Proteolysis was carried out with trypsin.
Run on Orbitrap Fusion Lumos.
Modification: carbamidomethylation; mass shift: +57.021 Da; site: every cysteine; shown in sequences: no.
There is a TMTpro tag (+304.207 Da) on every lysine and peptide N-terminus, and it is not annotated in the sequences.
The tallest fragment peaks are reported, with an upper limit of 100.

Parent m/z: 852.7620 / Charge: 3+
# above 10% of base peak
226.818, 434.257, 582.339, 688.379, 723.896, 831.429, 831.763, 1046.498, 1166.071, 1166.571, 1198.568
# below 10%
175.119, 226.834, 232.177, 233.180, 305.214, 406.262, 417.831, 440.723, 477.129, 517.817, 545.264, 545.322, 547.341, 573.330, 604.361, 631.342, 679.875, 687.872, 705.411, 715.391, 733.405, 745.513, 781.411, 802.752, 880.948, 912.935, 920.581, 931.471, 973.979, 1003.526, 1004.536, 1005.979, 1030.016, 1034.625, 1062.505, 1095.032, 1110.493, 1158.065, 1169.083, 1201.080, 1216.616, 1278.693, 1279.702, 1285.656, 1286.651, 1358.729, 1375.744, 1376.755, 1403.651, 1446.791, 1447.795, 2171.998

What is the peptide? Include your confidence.
ELGEM(+15.99)DDAPDENEALKR (confidence 99%)

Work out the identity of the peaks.
- precursor-64^3+ isotope, 831.763
- precursor-64^3+, 831.429
- y10^2+, 723.896
- b1, 434.257
- y7^2+, 582.339
- y9^2+, 688.379
- b7-64, 1046.498
- b4, 733.405
- y9 isotope, 1376.755
- y9, 1375.744
- b2, 547.341
- y11^2+, 781.411
- y10 isotope, 1447.795
- y10, 1446.791
- b7, 1110.493
- y1, 175.119
- b6-64, 931.471
- b3, 604.361
- a4, 705.411
- y6^2+, 517.817
- y8 isotope, 1279.702
- y8, 1278.693
- b4-18, 715.391
- y5, 920.581
- y7-18^2+, 573.330
- a1, 406.262
- y6, 1034.625
- tag ion, 305.214
- y8-17^2+, 631.342
- y9-17, 1358.729

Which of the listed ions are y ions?
y1, y5, y6, y7, y8, y9, y10 and y11.